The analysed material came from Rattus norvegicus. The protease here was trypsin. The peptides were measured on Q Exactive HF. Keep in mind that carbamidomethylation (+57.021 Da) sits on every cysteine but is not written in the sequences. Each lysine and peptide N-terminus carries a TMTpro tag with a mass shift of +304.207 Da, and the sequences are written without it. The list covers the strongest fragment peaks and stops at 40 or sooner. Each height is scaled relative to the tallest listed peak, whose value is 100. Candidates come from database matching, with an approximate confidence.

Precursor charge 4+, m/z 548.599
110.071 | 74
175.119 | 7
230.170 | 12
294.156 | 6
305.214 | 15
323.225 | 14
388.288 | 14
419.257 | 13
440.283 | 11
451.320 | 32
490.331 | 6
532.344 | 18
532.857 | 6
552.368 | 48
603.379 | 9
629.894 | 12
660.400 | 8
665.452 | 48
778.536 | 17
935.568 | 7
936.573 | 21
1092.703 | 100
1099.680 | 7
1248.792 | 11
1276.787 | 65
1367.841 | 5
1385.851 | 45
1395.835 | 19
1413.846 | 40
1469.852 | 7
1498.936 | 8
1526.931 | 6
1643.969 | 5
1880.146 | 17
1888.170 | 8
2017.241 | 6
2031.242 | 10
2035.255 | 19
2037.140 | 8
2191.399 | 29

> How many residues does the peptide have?
12 residues in total.

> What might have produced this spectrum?
1. NIAGKPSHLLTK | almost certain

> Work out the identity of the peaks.
y1+ +K 451.320; y2+ +T 552.368; y3+ +L 665.452; y4+ +L 778.536; y7+ +PSH 1099.680; b1+ +N 419.257; b2+ +I 532.344; b3+ +A 603.379; b4+ +G 660.400; b5+ +K 1092.703; b7+ +PS 1276.787; b8+ +H 1413.846; b9+ +L 1526.931; b7-H2O++ 629.894; b8-H2O+ 1395.835; a7+ 1248.792; a8+ 1385.851; a9+ 1498.936; internal GK 490.331; imm(H) 110.071; intact tag 305.214

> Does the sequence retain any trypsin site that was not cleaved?
The peptide contains none.